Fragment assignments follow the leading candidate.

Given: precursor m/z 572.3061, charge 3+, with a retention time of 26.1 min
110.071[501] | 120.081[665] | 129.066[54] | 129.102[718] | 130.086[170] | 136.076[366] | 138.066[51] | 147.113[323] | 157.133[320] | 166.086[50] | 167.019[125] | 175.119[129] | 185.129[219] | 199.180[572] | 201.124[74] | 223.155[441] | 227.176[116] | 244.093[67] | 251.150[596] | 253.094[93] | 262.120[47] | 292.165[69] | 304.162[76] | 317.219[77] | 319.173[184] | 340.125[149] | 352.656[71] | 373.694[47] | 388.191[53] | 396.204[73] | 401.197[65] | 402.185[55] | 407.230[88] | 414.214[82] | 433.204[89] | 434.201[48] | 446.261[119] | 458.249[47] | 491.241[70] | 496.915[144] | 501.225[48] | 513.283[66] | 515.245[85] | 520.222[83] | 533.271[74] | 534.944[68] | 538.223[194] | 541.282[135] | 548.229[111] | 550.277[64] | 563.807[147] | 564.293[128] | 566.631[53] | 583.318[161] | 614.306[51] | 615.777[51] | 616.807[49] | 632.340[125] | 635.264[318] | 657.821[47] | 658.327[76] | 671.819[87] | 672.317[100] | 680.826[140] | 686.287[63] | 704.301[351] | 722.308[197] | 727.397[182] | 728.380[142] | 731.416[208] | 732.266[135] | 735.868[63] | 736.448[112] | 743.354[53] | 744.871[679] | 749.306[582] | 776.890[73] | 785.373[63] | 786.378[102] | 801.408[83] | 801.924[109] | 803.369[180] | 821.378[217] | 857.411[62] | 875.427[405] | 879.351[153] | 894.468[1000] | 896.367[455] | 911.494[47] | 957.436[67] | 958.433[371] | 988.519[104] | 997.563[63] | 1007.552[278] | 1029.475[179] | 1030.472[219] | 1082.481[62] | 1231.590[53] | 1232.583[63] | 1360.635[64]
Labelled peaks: y1 +K (147.113), y3 +GL (317.219), y4 +E (446.261), y5 +H (583.318), y5++ (292.165), y6++ +Y (373.694), y7 +E (875.427), y8 +I (988.519), y10 +DQ (1231.590), y11 +E (1360.635), y11++ (680.826), y12++ +K (744.871), y12+++ (496.915), y13++ +I (801.408), b2 +LI (227.176), b6 (727.397), y1-H2O (129.102), y1-NH3 (130.086), y6-H2O (728.380), y7-H2O (857.411), y9-NH3++ (550.277), y11-H2O++ (671.819), y11-NH3++ (672.317), y12-H2O++ (735.868), a2 (199.180), parent-NH3+++ (566.631), immonium H (110.071), immonium Y (136.076), y10 M+1 (1232.583)
Call: LIKEDQIEYHEGLK
How sure: confident
Other possibilities: none
Monoisotopic mass: 1713.8938 Da
Explained intensity: 34%
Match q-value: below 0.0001
Source protein: Dedicator of cytokinesis protein 11 (Dock11, A2AF47)
Residues: 2004-2017
Neutral mass: 1713.896 Da
Probably mixed in: DHSPTPSVFNSDEER (3+, m/z 572.92): y1 (175.119), b2 (253.094), y2 (304.162), b3 (340.125), y3 (433.204), b5 (538.223), y4 (548.229), y5 (635.264), b7 (722.308), y6 (749.306), b8 (821.378), y9 (1082.481)

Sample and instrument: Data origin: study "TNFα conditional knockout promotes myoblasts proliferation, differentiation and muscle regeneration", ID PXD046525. Sampled organism(s): Mus musculus. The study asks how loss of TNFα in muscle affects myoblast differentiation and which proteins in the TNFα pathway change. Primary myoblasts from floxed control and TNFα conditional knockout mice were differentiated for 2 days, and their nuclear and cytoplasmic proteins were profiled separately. Experimental condition: material: primary myoblasts; genotype: floxed control (Tnf flox); time: 2 days differentiation; extract: nuclear protein fraction. For digestion, trypsin was used. Instrument: Orbitrap Exploris 480 (fragmentation by HCD).